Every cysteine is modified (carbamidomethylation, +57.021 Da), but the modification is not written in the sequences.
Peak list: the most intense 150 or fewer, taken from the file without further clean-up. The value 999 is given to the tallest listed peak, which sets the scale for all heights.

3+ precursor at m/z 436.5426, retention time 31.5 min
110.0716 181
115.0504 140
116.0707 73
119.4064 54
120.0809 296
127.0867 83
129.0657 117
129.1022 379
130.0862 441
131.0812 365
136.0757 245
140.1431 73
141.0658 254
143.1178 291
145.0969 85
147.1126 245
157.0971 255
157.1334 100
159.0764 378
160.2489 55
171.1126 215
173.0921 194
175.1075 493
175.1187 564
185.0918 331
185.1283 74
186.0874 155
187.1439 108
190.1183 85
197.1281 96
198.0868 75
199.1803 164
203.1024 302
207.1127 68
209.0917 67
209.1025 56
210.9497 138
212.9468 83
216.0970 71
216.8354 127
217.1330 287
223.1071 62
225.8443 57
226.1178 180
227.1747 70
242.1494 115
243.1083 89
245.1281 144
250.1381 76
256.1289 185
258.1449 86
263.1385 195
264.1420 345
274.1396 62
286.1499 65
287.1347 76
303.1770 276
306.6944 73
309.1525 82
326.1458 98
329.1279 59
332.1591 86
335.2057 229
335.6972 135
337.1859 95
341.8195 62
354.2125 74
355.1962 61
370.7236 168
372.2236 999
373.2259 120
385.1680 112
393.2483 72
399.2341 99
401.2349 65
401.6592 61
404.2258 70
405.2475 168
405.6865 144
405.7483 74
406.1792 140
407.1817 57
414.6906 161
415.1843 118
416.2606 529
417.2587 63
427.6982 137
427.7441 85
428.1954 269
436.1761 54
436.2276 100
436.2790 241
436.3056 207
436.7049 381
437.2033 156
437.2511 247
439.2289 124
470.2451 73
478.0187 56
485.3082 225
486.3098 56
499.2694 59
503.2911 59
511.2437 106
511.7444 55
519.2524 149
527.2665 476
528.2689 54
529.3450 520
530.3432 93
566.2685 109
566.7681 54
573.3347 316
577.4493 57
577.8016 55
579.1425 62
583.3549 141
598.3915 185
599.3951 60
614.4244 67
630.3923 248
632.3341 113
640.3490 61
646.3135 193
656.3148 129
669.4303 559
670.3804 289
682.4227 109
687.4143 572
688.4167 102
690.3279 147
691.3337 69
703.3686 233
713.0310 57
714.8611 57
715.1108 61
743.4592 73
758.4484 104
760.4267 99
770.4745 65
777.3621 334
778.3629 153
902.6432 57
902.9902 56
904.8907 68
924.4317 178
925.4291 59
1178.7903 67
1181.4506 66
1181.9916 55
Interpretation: SAQPFSYGSAHR (confident)
Precursor mass error: +0.4 ppm
Protein: WW domain (A0A0F7SG57)
Assigned peaks:
175.1187: y1
527.2665: y5
159.0764: b2
131.0812: a2
777.3621: y7
120.0809: imm. F
141.0658: b2-H2O
136.0757: imm. Y
110.0716: imm. H
924.4317: y8
778.3629: y7 isotope
690.3279: y6
566.2685: y10-H2O²⁺
511.2437: y9²⁺
332.1591: int PFS
287.1347: b3
198.0868: int GSA-H2O
470.2451: y4
216.0970: int GSA
691.3337: y6 isotope
925.4291: y8 isotope
511.7444: y9²⁺ isotope
528.2689: y5 isotope
566.7681: y10-H2O²⁺ isotope
Probable second peptide in the scan: TTALLPQK [z=2] - y1 147.1126, b2 203.1024, b3 274.1396, y3 372.2236, y4 485.3082, y5 598.3915, y6 669.4303, y7 770.4745

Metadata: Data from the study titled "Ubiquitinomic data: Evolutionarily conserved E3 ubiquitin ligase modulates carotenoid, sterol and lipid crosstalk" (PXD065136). Sampled organism(s): Phaffia rhodozyma. Sample conditions: strain: CBS 6938; material: cells; time: 12 h culture; extract: K-ε-GG ubiquitin remnant peptide enrichment. Enzyme: trypsin. For these measurements the instrument was Q Exactive HF-X and fragmentation was done by HCD.